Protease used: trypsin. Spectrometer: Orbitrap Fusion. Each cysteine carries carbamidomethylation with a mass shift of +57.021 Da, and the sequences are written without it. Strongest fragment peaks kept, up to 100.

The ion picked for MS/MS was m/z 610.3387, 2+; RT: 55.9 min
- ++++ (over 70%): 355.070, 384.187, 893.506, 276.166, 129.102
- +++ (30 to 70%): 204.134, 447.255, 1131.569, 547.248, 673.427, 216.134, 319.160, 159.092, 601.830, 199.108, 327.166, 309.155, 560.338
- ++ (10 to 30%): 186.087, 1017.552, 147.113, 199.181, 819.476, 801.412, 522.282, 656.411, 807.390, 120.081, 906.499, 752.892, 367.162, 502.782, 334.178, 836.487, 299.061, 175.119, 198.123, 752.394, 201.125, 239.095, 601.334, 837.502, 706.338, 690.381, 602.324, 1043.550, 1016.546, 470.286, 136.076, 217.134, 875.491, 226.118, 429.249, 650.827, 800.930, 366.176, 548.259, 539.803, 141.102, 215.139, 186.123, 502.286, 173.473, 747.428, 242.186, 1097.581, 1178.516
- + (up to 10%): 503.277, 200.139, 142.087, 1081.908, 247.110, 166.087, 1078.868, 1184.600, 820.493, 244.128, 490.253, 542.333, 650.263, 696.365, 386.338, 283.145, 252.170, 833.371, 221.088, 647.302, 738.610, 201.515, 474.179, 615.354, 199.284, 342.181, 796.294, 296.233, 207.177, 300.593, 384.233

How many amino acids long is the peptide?
Length: 11 residues.

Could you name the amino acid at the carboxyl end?
Lysine, symbol K.

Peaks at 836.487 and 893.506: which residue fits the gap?
It works out to 57.019, which fits glycine (G) (residue mass 57.021).

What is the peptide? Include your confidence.
[+27.9949]-IGQGYLIKDGK
ID confidence: 0.90

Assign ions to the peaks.
y1-18: 129.10
Y immonium: 136.08
b1: 142.09
y1: 147.11
internal-GQ: 186.09
y2-18: 186.12
b2: 199.11
y2: 204.13
internal-KD-28: 216.13
internal-IK: 242.19
internal-KD: 244.13
b3-18: 309.16
y3: 319.16
b3: 327.17
internal-GYL: 334.18
b4-18: 366.18
b4-17: 367.16
b4: 384.19
y4-18: 429.25
y4: 447.26
y9-18(2+): 502.29
y10(2+): 539.80
y5-18: 542.33
b5: 547.25
y5: 560.34
prec-18(2+): 601.33
prec-17(2+): 601.83
y6: 673.43
y7: 836.49
y8-18: 875.49
y8: 893.51
b9: 1016.55

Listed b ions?
b1, b2, b3, b4, b5 and b9.

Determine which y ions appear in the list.
y1, y2, y3, y4, y5, y6, y7, y8 and y10.